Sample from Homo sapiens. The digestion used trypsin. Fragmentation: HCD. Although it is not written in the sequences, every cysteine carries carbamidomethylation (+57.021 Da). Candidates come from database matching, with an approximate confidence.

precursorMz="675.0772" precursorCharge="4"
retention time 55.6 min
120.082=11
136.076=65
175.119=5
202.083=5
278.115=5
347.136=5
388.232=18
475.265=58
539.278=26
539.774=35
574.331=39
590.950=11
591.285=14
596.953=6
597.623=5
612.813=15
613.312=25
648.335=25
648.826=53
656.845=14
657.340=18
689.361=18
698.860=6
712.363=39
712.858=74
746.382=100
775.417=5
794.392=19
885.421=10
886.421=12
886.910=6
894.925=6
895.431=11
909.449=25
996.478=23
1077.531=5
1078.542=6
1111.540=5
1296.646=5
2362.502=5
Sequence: N[Deamidated]GLHRPVSTDFAQYNSYGDVSGGVR (good)
Chemical formula: C116H173N35O40; Protein: Actin-binding LIM protein 1 (ABLIM1, O14639); Location: 662-686; Measured neutral mass: 2696.280 Da; Residues whose order the peaks leave open: N1-V7, S8-D10, G22-V24
Ions assigned:
| m/z | ion |
|---|---|
| 120.082 | imm F |
| 136.076 | imm Y |
| 175.119 | y1 |
| 202.083 | internal NS |
| 278.115 | internal YN |
| 388.232 | y4 |
| 475.265 | y5 |
| 539.774 | b10++ |
| 574.331 | y6 |
| 596.953 | b16+++ |
| 613.312 | b11++ |
| 648.826 | b12++ |
| 689.361 | y7 |
| 712.858 | b13++ |
| 746.382 | y8 |
| 775.417 | b7 |
| 794.392 | b14++ |
| 886.421 | b16-NH3++ |
| 894.925 | b16++ |
| 895.431 | b16++ isotope |
| 909.449 | y9 |
| 996.478 | y10 |
| 1078.542 | b10 |
| 1296.646 | b12 |